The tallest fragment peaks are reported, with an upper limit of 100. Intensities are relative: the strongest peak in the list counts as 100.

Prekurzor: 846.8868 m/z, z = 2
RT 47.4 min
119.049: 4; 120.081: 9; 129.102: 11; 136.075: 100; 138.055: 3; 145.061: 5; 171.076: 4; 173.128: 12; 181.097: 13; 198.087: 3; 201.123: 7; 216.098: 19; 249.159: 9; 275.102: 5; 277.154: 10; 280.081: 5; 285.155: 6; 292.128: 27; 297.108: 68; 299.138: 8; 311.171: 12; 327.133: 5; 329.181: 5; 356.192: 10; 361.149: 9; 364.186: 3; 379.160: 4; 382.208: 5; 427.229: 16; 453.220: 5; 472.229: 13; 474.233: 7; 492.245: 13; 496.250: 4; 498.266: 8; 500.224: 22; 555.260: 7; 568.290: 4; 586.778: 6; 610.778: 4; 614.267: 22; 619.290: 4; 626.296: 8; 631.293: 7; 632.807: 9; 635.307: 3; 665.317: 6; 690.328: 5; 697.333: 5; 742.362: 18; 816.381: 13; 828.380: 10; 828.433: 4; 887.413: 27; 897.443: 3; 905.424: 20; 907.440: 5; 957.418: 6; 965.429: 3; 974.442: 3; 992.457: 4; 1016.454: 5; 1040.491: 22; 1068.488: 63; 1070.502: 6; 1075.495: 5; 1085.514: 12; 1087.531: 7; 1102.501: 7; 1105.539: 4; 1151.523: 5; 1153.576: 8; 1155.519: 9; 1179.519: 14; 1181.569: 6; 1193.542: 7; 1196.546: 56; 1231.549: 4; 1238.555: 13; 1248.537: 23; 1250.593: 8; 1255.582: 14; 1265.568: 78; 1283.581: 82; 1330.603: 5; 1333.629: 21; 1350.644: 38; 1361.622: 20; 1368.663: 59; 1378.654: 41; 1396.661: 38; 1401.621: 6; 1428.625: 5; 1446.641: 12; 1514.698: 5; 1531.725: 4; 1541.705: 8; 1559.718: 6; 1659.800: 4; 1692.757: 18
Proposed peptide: SGAFHNKYYQSIYD, almost certain, 99%
PTMs: none; Elemental formula: C78H105N19O24; Precursor error: +0.6 ppm; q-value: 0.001; Species: Homo sapiens; Order taken from the database: S1-G2
Annotation:
297.108 y2 +YD
1193.542 y9
1330.603 y10 +H
145.061 b2 +SG
216.098 b3 +A
500.224 b5 +FH
614.267 b6 +N
742.362 b7 +K
905.424 b8 +Y
453.220 b8++
1068.488 b9 +Y
1196.546 b10 +Q
1283.581 b11 +S
1396.661 b12 +I
1559.718 b13 +Y
198.087 b3-H2O
887.413 b8-H2O
1179.519 b10-NH3
1265.568 b11-H2O
1378.654 b12-H2O
1541.705 b13-H2O
472.229 a5
1040.491 a9
1255.582 a11
1368.663 a12
1531.725 a13
1692.757 precursor
173.128 int SI-CO
201.123 int SI
249.159 int IY-CO
277.154 int IY
292.128 int YQ
299.138 int YY-CO
311.171 int QSI-H2O
327.133 int YY
329.181 int QSI
361.149 int YQS-H2O
364.186 int SIY
379.160 int YQS
492.245 int YQSI
120.081 imm(F)
136.075 imm(Y)

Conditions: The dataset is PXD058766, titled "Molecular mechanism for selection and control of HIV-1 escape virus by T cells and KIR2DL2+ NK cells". Organisms in this study: Homo sapiens and Human immunodeficiency virus 1. HLA class I-peptide complexes immunoprecipitated with W6/32 from infected cells, acid-eluted, RP-HPLC pre-fractionated into odd/even pools; nanoLC C18 60 min gradient, Q Exactive HF-X DDA, HCD. Conditions of this sample: strain: CD4.221-C*12:02; material: B lymphoblastoid cells; treatment: HIV-1 NL4-3 infection; genotype: virus wild type; time: 3 days post infection; extract: HLA class I peptides (W6/32 immunoprecipitation); fraction: odd fraction pool. The analysis was done without digesting the sample with a protease.